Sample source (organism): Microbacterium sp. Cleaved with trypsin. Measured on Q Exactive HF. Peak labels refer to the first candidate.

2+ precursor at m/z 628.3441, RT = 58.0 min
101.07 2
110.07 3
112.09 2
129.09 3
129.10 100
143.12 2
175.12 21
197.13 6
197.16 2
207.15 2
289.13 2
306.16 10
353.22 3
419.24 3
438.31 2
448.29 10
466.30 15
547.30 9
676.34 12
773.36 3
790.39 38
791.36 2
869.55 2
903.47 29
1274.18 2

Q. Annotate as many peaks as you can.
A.
175.12	y1
306.16	y2
419.24	y3
547.30	y4
676.34	y5
790.39	y6
903.47	y7
353.22	b3
466.30	b4
289.13	y2-NH3
773.36	y6-NH3
448.29	b4-H2O
197.13	a2
438.31	a4
101.07	imm. Q
112.09	imm. R-NH3

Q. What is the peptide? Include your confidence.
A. (-17.03)-QLKLNEQIMR (very high, 99%)

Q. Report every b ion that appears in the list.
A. b3 and b4.